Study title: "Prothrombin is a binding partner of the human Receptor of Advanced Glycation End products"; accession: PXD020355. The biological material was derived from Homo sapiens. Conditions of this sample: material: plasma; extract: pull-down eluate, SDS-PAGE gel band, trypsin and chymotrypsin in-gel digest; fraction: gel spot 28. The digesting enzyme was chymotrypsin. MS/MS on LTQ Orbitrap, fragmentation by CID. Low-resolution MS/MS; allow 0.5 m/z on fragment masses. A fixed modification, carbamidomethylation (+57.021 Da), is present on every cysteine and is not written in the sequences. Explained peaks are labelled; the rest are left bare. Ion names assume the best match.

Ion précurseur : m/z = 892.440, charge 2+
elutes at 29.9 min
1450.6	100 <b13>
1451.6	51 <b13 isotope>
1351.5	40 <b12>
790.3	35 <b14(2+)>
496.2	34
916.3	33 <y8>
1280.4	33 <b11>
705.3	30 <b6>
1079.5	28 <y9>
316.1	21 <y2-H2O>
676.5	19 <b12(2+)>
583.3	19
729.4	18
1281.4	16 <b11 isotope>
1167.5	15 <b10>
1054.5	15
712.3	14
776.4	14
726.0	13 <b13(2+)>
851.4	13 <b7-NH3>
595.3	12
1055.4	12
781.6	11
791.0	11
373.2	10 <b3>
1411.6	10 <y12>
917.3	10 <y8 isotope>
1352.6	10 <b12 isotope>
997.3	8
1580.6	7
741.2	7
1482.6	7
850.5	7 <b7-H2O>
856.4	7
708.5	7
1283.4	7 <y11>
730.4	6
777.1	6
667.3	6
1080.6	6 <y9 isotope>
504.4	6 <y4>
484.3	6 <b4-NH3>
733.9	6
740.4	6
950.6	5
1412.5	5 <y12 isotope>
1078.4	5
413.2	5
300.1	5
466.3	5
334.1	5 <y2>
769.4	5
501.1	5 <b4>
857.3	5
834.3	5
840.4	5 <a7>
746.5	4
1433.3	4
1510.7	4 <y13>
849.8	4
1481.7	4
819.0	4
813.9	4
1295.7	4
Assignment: CLVKGFYPSDIAVEW, probability 99%
Monoisotopic mass: 1782.8651 Da
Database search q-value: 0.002
Residues the ladder does not order: C1-L2, G5-F6, P8-D10